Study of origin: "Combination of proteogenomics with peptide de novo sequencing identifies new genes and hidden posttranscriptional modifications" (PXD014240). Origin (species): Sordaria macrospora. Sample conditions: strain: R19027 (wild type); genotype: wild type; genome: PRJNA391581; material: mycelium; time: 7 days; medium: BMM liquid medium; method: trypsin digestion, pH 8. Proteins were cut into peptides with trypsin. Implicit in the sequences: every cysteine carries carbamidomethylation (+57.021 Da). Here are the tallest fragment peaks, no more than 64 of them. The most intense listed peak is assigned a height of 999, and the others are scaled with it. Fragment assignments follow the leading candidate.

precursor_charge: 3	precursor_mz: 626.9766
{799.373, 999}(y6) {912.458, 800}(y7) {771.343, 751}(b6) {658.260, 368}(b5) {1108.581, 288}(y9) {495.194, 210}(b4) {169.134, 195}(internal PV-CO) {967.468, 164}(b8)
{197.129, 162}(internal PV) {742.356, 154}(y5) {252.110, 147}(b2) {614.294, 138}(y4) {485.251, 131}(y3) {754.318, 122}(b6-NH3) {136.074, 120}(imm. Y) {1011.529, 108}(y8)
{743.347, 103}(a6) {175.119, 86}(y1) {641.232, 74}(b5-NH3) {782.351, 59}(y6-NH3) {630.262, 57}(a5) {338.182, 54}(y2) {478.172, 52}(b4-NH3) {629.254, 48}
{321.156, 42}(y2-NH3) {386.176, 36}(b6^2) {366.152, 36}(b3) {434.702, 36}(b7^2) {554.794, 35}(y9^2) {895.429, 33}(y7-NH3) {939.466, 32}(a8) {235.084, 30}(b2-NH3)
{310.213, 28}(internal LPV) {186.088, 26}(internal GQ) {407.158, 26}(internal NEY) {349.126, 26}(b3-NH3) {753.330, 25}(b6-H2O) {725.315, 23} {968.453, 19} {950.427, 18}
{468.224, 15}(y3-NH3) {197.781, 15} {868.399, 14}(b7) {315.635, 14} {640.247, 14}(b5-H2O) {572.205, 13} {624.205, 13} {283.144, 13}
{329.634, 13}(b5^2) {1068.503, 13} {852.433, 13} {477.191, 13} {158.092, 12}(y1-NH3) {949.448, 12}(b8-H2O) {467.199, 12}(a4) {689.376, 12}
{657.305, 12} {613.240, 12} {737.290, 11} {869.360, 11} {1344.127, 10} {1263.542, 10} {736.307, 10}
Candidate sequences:
* NHNEYLPVIGQEFYR: 99%
Chemical formula: C86H123N23O25; Calculated monoisotopic mass: 1877.9060 Da; Error: +1.0 ppm; Backbone bonds with an ion: 13 of 14; From protein: Probable alpha/beta-glucosidase agdC (SMACR_08332, A0A8S8ZNX0)